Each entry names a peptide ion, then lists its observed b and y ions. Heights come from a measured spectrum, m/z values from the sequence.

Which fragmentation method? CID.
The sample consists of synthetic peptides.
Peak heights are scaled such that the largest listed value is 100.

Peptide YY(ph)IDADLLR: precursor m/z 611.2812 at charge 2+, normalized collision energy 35
[175.12,2] [y1+] [288.20,5] [y2+] [401.29,19] [y3+]
[407.10,71] [b2+] [408.23,5] [y7++] [516.31,18] [y4+]
[520.18,20] [b3+] [587.35,25] [y5+] [635.21,14] [b4+]
[702.38,49] [y6+] [706.25,4] [b5+] [815.46,100] [y7+]
[821.28,12] [b6+] [934.36,5] [b7+] [1047.44,5] [b8+]
[1058.49,10] [y8+]

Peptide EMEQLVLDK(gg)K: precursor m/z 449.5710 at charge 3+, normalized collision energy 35
[147.11,4] [y1+] [195.13,12] [y2++] [252.64,35] [y3++]
[261.09,2] [b2+] [309.18,100] [y4++] [358.72,71] [y5++]
[389.25,15] [y2+] [390.13,7] [b3+] [415.26,58] [y6++]
[504.28,28] [y3+] [518.19,4] [b4+] [543.81,59] [y8++]
[600.80,1] [b9++] [609.33,5] [y9++] [617.36,79] [y4+]
[631.28,20] [b5+] [716.43,3] [y5+] [730.34,8] [b6+]
[958.46,3] [b8+]

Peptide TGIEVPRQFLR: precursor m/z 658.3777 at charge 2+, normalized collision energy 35
[272.16,5] [b3+] [288.20,3] [y2+] [401.20,15] [b4+]
[408.75,14] [y6++] [435.27,4] [y3+] [458.28,100] [y7++]
[500.27,6] [b5+] [514.78,2] [b9++] [522.80,5] [y8++]
[563.33,10] [y4+] [571.32,2] [b10++] [579.34,5] [y9++]
[607.85,7] [y10++] [753.43,5] [b7+] [816.48,11] [y6+]
[881.48,3] [b8+] [915.55,1] [y7+] [1028.55,15] [b9+]
[1044.59,1] [y8+] [1141.64,35] [b10+]

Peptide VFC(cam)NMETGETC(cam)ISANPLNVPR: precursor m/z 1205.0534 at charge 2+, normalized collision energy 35
[371.24,6] [y3+] [485.28,10] [y4+] [521.22,2] [b4+]
[598.37,3] [y5+] [652.26,3] [b5+] [695.42,100] [y6+]
[735.87,3] [y13++] [764.38,3] [y14++] [781.30,4] [b6+]
[809.46,58] [y7+] [880.50,20] [y8+] [882.35,5] [b7+]
[939.37,3] [b8+] [967.53,89] [y9+] [1001.97,4] [y18++]
[1068.41,10] [b9+] [1080.62,16] [y10+] [1081.98,13] [y19++]
[1155.52,4] [y20++] [1169.46,19] [b10+] [1240.65,25] [y11+]
[1329.49,8] [b11+] [1341.69,30] [y12+] [1442.57,30] [b12+]
[1470.74,8] [y13+] [1527.76,21] [y14+] [1529.61,9] [b13+]
[1600.64,15] [b14+] [1628.81,17] [y15+] [1714.69,41] [b15+]
[1757.85,12] [y16+] [1888.89,3] [y17+] [1924.82,5] [b17+]

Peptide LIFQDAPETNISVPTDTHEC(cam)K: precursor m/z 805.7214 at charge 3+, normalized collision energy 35
[307.14,1] [y2+] [374.24,5] [b3+] [445.69,1] [y7++]
[494.21,18] [y8++] [502.30,4] [b4+] [543.75,4] [y9++]
[587.26,4] [y10++] [617.33,7] [b5+] [643.81,2] [y11++]
[674.29,4] [y5+] [688.37,13] [b6+] [751.35,2] [y13++]
[789.32,1] [y6+] [864.40,100] [y15++] [890.37,2] [y7+]
[899.92,50] [y16++] [914.46,1] [b8+] [957.43,76] [y17++]
[987.42,54] [y8+] [1021.46,29] [y18++] [1086.49,7] [y9+]
[1129.55,5] [b10+] [1151.54,1] [y20++] [1173.52,7] [y10+]
[1428.74,4] [b13+]

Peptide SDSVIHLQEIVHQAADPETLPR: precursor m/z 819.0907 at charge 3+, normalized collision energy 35
[272.17,7] [y2+] [290.10,1] [b3+] [385.26,2] [y3+]
[389.17,4] [b4+] [440.73,1] [b8++] [485.25,1] [y9++]
[486.30,9] [y4+] [502.25,3] [b5+] [505.25,1] [b9++]
[549.28,3] [y10++] [561.79,2] [b10++] [611.33,4] [b11++]
[615.35,3] [y5+] [617.81,9] [y11++] [639.31,9] [b6+]
[667.35,4] [y12++] [679.86,9] [b12++] [712.40,100] [y6+]
[723.89,10] [y13++] [743.89,37] [b13++] [752.39,66] [b7+]
[779.40,30] [b14++] [788.41,14] [y14++] [827.43,6] [y7+]
[852.44,9] [y15++] [872.44,82] [b16++] [880.45,4] [b8+]
[898.46,18] [y8+] [908.98,20] [y16++] [920.96,2] [b17++]
[969.50,26] [y9+] [977.51,44] [y17++] [985.48,10] [b18++]
[1009.49,9] [b9+] [1034.05,4] [y18++] [1036.01,6] [b19++]
[1083.59,5] [y19++] [1092.55,5] [b20++] [1097.56,11] [y10+]
[1122.58,9] [b10+] [1127.10,4] [y20++] [1141.08,2] [b21++]
[1221.65,14] [b11+] [1234.62,4] [y11+] [1333.69,2] [y12+]
[1358.71,3] [b12+]

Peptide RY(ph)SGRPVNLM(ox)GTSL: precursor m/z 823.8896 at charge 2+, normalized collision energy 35
[320.18,2] [y3+] [400.14,4] [b2+] [448.71,1] [b7++]
[487.17,4] [b3+] [505.73,6] [b8++] [524.24,4] [y5+]
[544.19,10] [b4+] [552.30,1] [y10++] [562.27,21] [b9++]
[580.81,3] [y11++] [624.32,3] [y12++] [635.79,18] [b10++]
[637.32,6] [y6+] [664.30,9] [b11++] [700.29,100] [b5+]
[714.83,12] [b12++] [745.84,9] [y13++] [751.37,13] [y7+]
[758.34,25] [b13++] [797.35,19] [b6+] [850.43,1] [y8+]
[896.41,17] [b7+] [947.49,41] [y9+] [1010.46,10] [b8+]
[1103.59,4] [y10+] [1123.54,5] [b9+] [1160.61,2] [y11+]
[1247.64,3] [y12+] [1270.58,3] [b10+] [1490.67,2] [y13+]

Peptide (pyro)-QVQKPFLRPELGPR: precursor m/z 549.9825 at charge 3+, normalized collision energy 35
[211.11,4] [b2+] [329.19,1] [y3+] [334.69,2] [y6++]
[339.17,15] [b3+] [412.74,5] [b7++] [442.28,17] [y4+]
[467.26,2] [b4+] [469.28,5] [y8++] [490.79,5] [b8++]
[542.82,7] [y9++] [564.31,1] [b5+] [571.32,1] [y5+]
[591.34,100] [y10++] [603.84,5] [b10++] [655.39,27] [y11++]
[660.38,3] [b11++] [668.37,15] [y6+] [688.89,2] [b12++]
[711.38,6] [b6+] [719.42,3] [y12++] [737.41,1] [b13++]
[824.47,1] [b7+]

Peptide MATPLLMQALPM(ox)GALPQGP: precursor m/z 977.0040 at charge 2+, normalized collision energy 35
[398.20,13] [y4+] [511.29,7] [y5+] [627.35,3] [b6+]
[639.35,1] [y7+] [758.39,5] [b7+] [883.43,100] [y9+]
[886.45,4] [b8+] [957.49,10] [b9+] [996.52,16] [y10+]
[1067.56,6] [y11+] [1070.57,68] [b10+] [1195.61,9] [y12+]
[1326.65,5] [y13+] [1439.74,3] [y14+] [1442.72,9] [b14+]
[1555.80,28] [b15+]

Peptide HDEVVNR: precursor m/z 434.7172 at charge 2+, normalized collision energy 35
[175.12,12] [y1+] [253.09,60] [b2+] [289.16,5] [y2+]
[366.19,2] [y6++] [382.14,12] [b3+] [388.23,21] [y3+]
[481.20,13] [b4+] [487.30,31] [y4+] [580.27,8] [b5+]
[616.34,100] [y5+] [694.32,6] [b6+] [731.37,100] [y6+]